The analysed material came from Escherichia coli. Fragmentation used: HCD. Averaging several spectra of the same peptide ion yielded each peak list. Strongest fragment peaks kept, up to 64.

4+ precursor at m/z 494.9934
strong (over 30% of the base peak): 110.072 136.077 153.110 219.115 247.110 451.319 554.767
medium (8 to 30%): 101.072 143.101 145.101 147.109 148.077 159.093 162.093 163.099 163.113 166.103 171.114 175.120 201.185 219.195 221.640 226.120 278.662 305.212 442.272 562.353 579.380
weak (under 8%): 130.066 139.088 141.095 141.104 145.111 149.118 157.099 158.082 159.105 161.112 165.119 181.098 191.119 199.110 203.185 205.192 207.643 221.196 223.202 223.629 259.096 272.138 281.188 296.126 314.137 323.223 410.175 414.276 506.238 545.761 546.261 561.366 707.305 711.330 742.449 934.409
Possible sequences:
* [+304.2054]-HNPTDPTWYDRDR: 0.99
Calculated mass: 1975.9443 Da
Intensity explained: 37%
Protein: Transketolase 2 (tktB, P33570)
Protein positions: 46-58
Organism: Escherichia coli
Annotation: 110.072 is H immonium, 136.077 is Y immonium, 159.093 is W immonium, 175.120 is y1, 221.640 is b1++, 223.629 is y3++, 272.138 is y2-H2O, 278.662 is b2++, 296.126 is PTD-H2O internal, 305.212 is tag ion, 314.137 is PTD internal, 414.276 is a1, 442.272 is b1, 506.238 is y7++, 545.761 is y8-H2O++, 546.261 is y8-NH3++, 554.767 is y8++, 707.305 is y5-NH3, 711.330 is y11++